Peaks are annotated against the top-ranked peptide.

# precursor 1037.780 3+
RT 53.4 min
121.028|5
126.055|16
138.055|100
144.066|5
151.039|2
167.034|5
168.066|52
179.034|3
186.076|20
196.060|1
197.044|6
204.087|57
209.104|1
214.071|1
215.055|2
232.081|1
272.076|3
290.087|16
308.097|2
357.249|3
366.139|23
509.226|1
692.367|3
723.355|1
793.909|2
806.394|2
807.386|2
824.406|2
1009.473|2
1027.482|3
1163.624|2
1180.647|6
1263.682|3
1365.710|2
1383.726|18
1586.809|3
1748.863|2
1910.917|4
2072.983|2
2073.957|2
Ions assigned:
- y3, 357.249
- b2, 209.104
- b4, 509.226
- b6, 723.355
- b7, 824.406
- b7-H2O, 806.394
- b7-NH3, 807.386
- ox HexNAc fragment, 138.055
- ox HexNAc fragment, 144.066
- ox HexNAc-2H2O, 168.066
- ox HexNAc-H2O, 186.076
- ox HexNAc, 204.087
- ox NeuGc-H2O, 290.087
- ox NeuGc, 308.097
- ox HexHexNAc, 366.139
- Y1²⁺, 692.367
- Y2²⁺, 793.909
- Y0, 1180.647
- Y1, 1383.726
- Y2, 1586.809
- Y3, 1748.863
- Y4, 1910.917
- Y5, 2072.983
Peptide candidates:
1. HAN[Glycan:HexNAc4Hex5NeuGc1]WTLTPLK selected as M+1, 0.90
Modified residues: an N-glycan of composition HexNAc4Hex5NeuGc1 on N3
Elemental formula: C128H204N20O68
Theoretical neutral mass: 3109.3120 Da
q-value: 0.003
Precursor neutral mass: 3110.318 Da (M+1 peak)
Order taken from the database: H1-A2, N3-W4, T5-L6, P8-K10

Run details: Protein cleavage by trypsin. Mass spectrometer used: Q Exactive.